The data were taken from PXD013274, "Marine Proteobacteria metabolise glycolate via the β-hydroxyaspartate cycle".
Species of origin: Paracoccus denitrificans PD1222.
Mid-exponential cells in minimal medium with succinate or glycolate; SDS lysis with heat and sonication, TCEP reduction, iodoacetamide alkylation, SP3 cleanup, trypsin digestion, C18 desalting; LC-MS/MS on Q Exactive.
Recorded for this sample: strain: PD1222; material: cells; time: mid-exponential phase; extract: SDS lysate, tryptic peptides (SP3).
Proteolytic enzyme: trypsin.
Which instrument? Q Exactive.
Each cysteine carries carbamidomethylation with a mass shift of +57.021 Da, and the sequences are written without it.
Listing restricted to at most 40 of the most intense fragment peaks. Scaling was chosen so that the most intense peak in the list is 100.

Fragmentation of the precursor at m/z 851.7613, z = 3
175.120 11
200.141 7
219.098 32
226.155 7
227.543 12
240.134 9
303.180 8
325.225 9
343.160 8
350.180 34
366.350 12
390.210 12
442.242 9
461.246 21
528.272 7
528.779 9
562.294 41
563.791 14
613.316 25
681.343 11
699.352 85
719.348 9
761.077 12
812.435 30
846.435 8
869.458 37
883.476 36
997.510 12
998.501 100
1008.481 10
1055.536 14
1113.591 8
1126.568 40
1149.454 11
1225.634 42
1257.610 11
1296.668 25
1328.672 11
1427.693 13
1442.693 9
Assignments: 175.120 is y1 +R; 390.210 is y3 +QS; 461.246 is y4 +A; 562.294 is y5 +T; 699.352 is y6 +H; 350.180 is y6^2; 812.435 is y7 +I; 883.476 is y8 +A; 442.242 is y8^2; 998.501 is y9 +D; 1225.634 is y11 +NI; 613.316 is y11^2; 1296.668 is y12 +A; 1427.693 is y13 +M; 226.155 is b2 +KP; 325.225 is b3 +V; 869.458 is b8; 1055.536 is b9 +W; 528.272 is b9^2; 1126.568 is b10 +A; 563.791 is b10^2; 1257.610 is b11 +M; 1442.693 is b13 +AN; 681.343 is y6-H2O; 343.160 is internal NID
Candidate peptides:
- KPVCALAEWAMANIDAIHTAQSR | very high, 99%
PTMs: only the fixed ones
Matched intensity: 79%
Bond coverage: 16 of 22
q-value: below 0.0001
Protein match: Transcriptional regulator, HxlR family (Pden_4164, A1B9N4)
Protein positions: 91-113
Species: Paracoccus denitrificans
Neutral mass: 2552.262 Da
Order not fixed by the main ion series: K1-P2, C4-E8, Q21-S22